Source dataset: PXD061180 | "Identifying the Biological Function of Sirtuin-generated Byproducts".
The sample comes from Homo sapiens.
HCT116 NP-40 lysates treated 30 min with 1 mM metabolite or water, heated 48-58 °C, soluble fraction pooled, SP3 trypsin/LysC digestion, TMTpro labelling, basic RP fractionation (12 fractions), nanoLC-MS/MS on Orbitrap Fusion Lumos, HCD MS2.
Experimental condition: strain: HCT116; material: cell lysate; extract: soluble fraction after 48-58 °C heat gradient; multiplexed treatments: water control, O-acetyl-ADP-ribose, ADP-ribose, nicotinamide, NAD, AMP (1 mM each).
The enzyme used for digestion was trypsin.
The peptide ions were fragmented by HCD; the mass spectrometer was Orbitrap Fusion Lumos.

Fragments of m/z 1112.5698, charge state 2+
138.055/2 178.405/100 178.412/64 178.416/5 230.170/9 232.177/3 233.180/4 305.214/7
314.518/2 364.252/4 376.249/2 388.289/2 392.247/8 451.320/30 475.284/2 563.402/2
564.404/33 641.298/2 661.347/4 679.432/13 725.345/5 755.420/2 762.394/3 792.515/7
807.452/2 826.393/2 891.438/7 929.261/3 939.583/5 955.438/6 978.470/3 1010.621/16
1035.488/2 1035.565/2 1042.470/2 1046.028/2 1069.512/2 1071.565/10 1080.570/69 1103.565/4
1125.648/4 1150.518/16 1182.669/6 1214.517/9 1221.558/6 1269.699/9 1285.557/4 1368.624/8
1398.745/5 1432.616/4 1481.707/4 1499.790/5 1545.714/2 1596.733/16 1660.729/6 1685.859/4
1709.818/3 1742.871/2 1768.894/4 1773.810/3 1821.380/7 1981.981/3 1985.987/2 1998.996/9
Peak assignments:
451.320 → y1
564.404 → y2
679.432 → y3
792.515 → y4
939.583 → y5
1010.621 → y6
1125.648 → y7
1182.669 → y8
1269.699 → y9
1398.745 → y10
1499.790 → y11
1685.859 → y13
392.247 → b1
725.345 → b4
826.393 → b5
955.438 → b6
1042.470 → b7
1214.517 → b9
1285.557 → b10
1432.616 → b11
1545.714 → b12
1660.729 → b13
1773.810 → b14
1768.894 → y14-64
475.284 → b2-64
661.347 → b4-64
762.394 → b5-64
891.438 → b6-64
978.470 → b7-64
1035.488 → b8-64
1150.518 → b9-64
1221.558 → b10-64
1368.624 → b11-64
1481.707 → b12-64
1596.733 → b13-64
1709.818 → b14-64
364.252 → a1
1080.570 → precursor-64^2
1103.565 → precursor-18^2
305.214 → tag ion
Assignment: (+304.21)-SM(+15.99)GETESGDAFLDLK(+304.21)
Probability correct: 99%
Lower-ranked matches: none found
Modified residues: a TMTpro tag on the N-terminus, oxidation on M2 and a TMTpro tag on K15; Chemical formula: C83[13C]14H156N18[15N]4O34S; Theoretical neutral mass: 2223.1226 Da; Precursor error: +1.1 ppm; Bonds covered: 13 of 14; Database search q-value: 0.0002; Protein match: Eukaryotic translation initiation factor 4E transporter (EIF4ENIF1, Q9NRA8); Organism: Homo sapiens